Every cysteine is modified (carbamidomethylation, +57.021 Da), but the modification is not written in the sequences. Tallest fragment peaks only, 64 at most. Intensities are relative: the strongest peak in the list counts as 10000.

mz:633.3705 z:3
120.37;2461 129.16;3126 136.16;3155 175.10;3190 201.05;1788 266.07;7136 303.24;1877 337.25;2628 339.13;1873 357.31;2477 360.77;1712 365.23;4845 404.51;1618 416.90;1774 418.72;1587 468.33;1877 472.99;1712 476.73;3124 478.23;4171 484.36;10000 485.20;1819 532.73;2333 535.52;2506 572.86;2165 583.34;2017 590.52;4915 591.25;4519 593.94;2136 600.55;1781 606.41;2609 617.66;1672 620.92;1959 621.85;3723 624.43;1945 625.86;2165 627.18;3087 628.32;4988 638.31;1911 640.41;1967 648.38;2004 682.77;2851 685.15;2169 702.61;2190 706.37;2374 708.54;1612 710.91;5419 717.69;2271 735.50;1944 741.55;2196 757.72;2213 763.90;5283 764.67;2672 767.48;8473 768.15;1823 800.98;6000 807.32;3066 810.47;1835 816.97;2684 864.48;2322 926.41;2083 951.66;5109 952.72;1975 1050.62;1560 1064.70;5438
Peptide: GAHVIGLSVLSGSHVPLVR (99%)
Mods: none; Monoisotopic mass: 1897.0898 Da; Explained intensity: 49%; Backbone bonds with an ion: 15 of 18; Organism: Methylorubrum extorquens; Precursor neutral mass: 1897.090 Da
Fragment assignments:
- b2, 129.16
- y1, 175.10
- b3, 266.07
- a4, 337.25
- y6++, 360.77
- b4, 365.23
- y7++, 404.51
- y9++, 476.73
- b5, 478.23
- y4, 484.36
- y4 isotope, 485.20
- y10++, 532.73
- b6, 535.52
- y5, 583.34
- y12++, 625.86
- b7, 648.38
- y13++, 682.77
- y14++, 710.91
- b8, 735.50
- y15++, 767.48
- y7, 807.32
- y16++, 816.97
- y8, 864.48
- y9, 951.66
- y9 isotope, 952.72
- y10, 1064.70

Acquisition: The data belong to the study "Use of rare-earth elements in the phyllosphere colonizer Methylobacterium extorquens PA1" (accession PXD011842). Sampled organism(s): Methylorubrum extorquens PA1. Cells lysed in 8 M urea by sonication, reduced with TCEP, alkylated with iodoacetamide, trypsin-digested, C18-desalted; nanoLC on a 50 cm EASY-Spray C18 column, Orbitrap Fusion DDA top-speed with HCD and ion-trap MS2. Proteins were proteolysed with trypsin. Instrument: Orbitrap Fusion (fragmentation by HCD). Fragment tolerance: 0.5 m/z.